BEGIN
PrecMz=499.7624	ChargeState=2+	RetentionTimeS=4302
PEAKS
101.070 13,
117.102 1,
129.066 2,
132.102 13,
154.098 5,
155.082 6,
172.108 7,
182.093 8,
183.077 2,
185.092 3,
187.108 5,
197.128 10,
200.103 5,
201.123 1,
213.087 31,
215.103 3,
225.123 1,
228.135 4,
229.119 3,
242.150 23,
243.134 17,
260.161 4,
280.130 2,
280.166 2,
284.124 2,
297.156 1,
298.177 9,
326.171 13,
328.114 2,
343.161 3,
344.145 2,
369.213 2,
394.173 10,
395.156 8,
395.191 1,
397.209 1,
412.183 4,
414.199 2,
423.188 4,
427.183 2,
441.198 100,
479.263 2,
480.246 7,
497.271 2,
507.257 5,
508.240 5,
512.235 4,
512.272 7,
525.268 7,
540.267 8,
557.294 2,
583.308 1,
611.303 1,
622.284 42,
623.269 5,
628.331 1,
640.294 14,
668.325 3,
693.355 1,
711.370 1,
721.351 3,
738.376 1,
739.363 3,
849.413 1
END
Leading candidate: QAPDIDVQL (99%)
PTMs: none; Chemical formula: C43H71N11O16; Calculated mass: 997.5080 Da; Mass error: +2.2 ppm; Explained intensity: 73%; Neutral mass: 997.510 Da; Residues the ladder does not order: Q1-A2
Assignments:
y1: 132.102
y2: 260.161
b2: 200.103
b3: 297.156
b4: 412.183
b5: 525.268
b6: 640.294
b7: 739.363
y2-H2O: 242.150
y2-NH3: 243.134
b2-H2O: 182.093
b2-NH3: 183.077
b3-NH3: 280.130
b4-H2O: 394.173
b4-NH3: 395.156
b5-H2O: 507.257
b5-NH3: 508.240
b6-H2O: 622.284
b6-NH3: 623.269
b7-H2O: 721.351
b8-H2O: 849.413
a1: 101.070
a2: 172.108
a5: 497.271
a7: 711.370
internal APD: 284.124
internal PDI: 326.171
internal DVQ: 343.161
internal DID: 344.145
internal APDI: 397.209
internal PDID: 441.198
internal PDIDV: 540.267
internal PDIDVQ: 668.325

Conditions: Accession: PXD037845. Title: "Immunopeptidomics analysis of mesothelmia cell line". The sample was sourced from Homo sapiens. No enzymatic digestion preceded the measurement of these peptides. Source instrument: Orbitrap Fusion.